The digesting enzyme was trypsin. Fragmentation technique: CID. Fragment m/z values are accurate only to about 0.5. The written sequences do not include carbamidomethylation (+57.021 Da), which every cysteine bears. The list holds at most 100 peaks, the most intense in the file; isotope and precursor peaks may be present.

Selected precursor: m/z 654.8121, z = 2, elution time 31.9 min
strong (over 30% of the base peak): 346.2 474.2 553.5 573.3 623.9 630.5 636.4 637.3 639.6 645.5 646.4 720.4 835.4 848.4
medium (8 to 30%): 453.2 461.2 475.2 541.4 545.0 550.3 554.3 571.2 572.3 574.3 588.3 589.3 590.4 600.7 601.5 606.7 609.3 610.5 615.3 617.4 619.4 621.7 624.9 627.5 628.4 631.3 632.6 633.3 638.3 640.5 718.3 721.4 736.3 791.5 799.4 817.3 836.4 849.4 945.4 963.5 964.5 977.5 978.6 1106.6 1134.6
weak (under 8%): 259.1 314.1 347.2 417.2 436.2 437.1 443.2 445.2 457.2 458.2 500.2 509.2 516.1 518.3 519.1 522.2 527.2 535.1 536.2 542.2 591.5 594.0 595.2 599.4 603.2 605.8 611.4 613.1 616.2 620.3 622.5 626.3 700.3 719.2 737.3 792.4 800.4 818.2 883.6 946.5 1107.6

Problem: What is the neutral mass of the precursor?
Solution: 1307.610 Da, calculated as (m/z − 1.00728) × 2.

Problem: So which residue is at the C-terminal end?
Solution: Arginine (R).

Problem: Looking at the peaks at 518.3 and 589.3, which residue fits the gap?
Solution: A difference of 71.0 is observed; it matches alanine (A), residue mass 71.0.

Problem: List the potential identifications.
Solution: TTEEGAFVQGNR (confidence 0.99)

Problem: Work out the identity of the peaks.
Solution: b3-H2O+ 314.1; y3+ 346.2; b4-H2O+ 443.2; y4-NH3+ 457.2; b4+ 461.2; y4+ 474.2; y4+ isotope 475.2; b5-H2O+ 500.2; b5+ 518.3; b6-H2O+ 571.2; b6-H2O+ isotope 572.3; y5+ 573.3; y5+ isotope 574.3; b6+ 589.3; b6+ isotope 590.4; p-H2O++ 645.5; b7-H2O+ 718.3; b7-H2O+ isotope 719.2; y6+ 720.4; y6+ isotope 721.4; b7+ 736.3; b7+ isotope 737.3; y7+ 791.5; y7+ isotope 792.4; b8-H2O+ 817.3; b8-H2O+ isotope 818.2; b8+ 835.4; b8+ isotope 836.4; y8+ 848.4; y8+ isotope 849.4; b9-H2O+ 945.4; b9+ 963.5; b9+ isotope 964.5; y9+ 977.5; y9+ isotope 978.6; y10+ 1106.6; y10+ isotope 1107.6; b11+ 1134.6